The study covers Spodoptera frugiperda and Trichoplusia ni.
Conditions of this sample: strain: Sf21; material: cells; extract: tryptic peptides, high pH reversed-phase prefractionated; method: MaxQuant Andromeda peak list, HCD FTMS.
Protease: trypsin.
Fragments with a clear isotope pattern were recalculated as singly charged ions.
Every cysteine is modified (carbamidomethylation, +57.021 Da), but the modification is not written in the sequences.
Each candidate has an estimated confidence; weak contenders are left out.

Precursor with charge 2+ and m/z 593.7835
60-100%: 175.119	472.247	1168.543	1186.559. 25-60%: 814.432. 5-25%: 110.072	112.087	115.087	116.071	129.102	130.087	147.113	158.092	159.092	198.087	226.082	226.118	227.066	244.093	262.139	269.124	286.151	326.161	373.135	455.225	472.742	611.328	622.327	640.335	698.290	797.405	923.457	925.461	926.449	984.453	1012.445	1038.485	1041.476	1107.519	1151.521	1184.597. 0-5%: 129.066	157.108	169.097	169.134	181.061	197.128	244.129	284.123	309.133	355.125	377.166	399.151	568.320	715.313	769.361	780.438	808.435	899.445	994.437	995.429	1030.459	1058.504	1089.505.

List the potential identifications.
QDEWRPAER (prob. 99%)

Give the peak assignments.
Imm-R-NH3 112.087
y1-H2O 157.108
y1-NH3 158.092
Imm-W 159.092
PA internal 169.097
y1 175.119
b2-H2O 226.082
b2-NH3 227.066
b2 244.093
y2-H2O 286.151
b3-H2O 355.125
b3 373.135
y4-NH3 455.225
y4 472.247
y5-NH3 611.328
b5-NH3 698.290
b5 715.313
y6-NH3 797.405
y6 814.432
y7-H2O 925.461
y7-NH3 926.449
a8 984.453
b8-H2O 994.437
b8-NH3 995.429
b8 1012.445
y8-NH3 1041.476
y8 1058.504
precursor 1186.559

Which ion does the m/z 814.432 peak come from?
At m/z 814.432: y6, corresponding to the last 6 residues (WRPAER), charge 1+.

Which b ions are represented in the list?
b2, b3, b5 and b8.

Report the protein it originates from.
Titin isoform X2 (LOC118265809, A0A9R0EWM4, Spodoptera frugiperda), residues 1451 to 1459; it is shared, with other genes numbering 2.

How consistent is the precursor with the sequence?
The error is -0.2 ppm relative to the theoretical m/z of 593.7836.